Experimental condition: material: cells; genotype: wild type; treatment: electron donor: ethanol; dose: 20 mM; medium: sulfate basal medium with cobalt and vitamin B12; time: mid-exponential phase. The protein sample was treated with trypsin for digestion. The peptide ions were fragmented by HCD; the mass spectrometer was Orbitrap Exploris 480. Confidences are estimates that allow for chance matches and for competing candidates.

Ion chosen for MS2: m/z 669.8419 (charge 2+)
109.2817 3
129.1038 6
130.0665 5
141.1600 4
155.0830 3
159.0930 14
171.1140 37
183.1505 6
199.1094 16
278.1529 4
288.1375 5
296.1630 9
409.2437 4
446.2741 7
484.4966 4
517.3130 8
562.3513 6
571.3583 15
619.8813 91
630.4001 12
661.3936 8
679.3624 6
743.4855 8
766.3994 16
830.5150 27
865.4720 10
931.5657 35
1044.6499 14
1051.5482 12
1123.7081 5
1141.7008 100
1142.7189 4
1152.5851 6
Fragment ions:
immonium W	159.09
b2	288.14
y5	679.36
y6	766.40
y7	865.47
y8	1051.55
y9	1152.59
Plausible peptides:
- WTWVSPYMLR (0.90)
Precursor error: +7.6 ppm | Backbone bonds with an ion: 5 of 9 | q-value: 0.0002
Probably co-isolated: TPPLTSILAGITR (2+, m/z 670.41): b2 199.11, b3 296.16, y4 446.27, y5 517.31, y6 630.40, y7 743.49, y8 830.52, y9 931.57, y10 1044.65, y11 1141.70